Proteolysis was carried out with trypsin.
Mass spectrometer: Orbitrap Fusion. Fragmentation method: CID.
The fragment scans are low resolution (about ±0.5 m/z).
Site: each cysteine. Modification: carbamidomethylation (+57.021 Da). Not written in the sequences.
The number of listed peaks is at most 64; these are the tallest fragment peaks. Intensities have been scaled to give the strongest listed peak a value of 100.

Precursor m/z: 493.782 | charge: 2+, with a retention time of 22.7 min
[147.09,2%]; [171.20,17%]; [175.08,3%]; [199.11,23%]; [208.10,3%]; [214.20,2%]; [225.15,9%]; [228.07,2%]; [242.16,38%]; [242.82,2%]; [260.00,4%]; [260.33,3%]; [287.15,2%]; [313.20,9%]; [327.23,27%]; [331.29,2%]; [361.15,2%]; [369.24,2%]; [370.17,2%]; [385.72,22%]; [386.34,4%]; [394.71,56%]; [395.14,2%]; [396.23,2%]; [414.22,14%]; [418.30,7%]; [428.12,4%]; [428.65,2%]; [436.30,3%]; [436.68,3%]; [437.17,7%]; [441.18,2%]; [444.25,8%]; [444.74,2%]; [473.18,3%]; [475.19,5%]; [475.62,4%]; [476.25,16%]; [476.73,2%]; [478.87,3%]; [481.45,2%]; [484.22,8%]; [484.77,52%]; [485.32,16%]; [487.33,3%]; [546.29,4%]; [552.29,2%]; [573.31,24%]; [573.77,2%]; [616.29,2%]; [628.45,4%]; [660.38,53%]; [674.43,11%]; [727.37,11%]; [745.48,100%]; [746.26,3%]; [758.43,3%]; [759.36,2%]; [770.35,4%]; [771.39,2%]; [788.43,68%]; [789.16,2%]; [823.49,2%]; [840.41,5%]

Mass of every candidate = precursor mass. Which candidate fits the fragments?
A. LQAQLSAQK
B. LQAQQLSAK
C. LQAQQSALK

Answer: C (LQAQQSALK).

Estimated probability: 99%
Fragment ions:
147.09  y(1)
260.33  y(2)
331.29  y(3)
418.30  y(4)
546.29  y(5)
674.43  y(6)
745.48  y(7)
242.16  b(2)
313.20  b(3)
441.18  b(4)
727.37  b(7)
840.41  b(8)
225.15  b(2)-NH3
552.29  b(5)-NH3
823.49  b(8)-NH3
214.20  a(2)
484.77  precursor-H2O++